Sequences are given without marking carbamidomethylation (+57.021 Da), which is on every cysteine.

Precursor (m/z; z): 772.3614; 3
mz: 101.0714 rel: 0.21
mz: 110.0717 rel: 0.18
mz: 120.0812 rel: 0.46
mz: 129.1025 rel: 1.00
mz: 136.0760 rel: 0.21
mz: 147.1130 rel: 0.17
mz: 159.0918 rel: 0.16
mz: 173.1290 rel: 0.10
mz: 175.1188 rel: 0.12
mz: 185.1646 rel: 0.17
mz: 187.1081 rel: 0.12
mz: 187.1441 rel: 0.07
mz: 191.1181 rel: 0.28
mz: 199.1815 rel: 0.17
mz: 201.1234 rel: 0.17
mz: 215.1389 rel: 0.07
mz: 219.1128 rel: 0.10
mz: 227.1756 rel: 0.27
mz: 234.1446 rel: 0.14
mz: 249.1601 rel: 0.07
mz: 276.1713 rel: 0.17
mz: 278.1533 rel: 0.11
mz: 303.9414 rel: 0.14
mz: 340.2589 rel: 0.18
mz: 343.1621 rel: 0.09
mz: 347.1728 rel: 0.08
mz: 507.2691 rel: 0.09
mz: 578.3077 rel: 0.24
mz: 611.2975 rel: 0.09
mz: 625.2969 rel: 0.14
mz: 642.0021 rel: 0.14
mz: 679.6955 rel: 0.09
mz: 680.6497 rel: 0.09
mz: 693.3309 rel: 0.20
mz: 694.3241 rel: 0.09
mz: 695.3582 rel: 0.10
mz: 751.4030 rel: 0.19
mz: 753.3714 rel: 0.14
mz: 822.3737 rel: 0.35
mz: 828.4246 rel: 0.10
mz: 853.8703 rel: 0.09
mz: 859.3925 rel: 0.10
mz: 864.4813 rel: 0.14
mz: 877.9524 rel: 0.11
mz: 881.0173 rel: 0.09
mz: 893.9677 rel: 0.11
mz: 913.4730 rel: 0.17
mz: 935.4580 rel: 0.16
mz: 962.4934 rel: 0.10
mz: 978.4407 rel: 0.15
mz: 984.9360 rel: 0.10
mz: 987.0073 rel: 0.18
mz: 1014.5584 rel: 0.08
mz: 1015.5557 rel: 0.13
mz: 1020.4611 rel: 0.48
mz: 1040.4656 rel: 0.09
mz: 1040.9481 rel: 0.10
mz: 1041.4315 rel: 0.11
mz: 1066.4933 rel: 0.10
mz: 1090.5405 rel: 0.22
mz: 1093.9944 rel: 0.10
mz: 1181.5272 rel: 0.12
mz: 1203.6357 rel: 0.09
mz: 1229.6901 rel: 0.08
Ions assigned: {"y1": 175.1188, "y4": 507.2691, "y5": 578.3077, "y6": 693.3309, "y6++": 347.1728, "y7": 822.3737, "y8": 935.4580, "y9": 1066.4933, "y10": 1181.5272, "y17++": 1020.4611, "y18++": 1093.9944, "b2": 276.1713, "b7": 859.3925, "b10++": 625.2969, "Q immonium": 101.0714, "F immonium": 120.0812}
Interpretation: KFPNQEDFKDMIEDAGFQR (confident, 99%)
PTMs: none
Molecular formula: C102H151N27O33S
Mass error: -2.8 ppm
Explained intensity: 30%
Bond coverage: 11 of 18
From protein: 2-methoxy-6-polyprenyl-1,4-benzoquinol methylase, mitochondrial (Coq5, Q9CXI0)
Position in protein: 290-308
Measured neutral mass: 2314.062 Da
Stretches of unproven order: P3-D7, F8-K9, G16-Q18

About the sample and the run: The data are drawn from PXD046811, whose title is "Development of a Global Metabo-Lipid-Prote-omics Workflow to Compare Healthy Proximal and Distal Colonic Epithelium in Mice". The sample was taken from Mus musculus. Recorded for this sample: genotype: wild type; health: healthy. The protease here was trypsin. The measurements used Q Exactive HF-X as the mass spectrometer and HCD for fragmentation.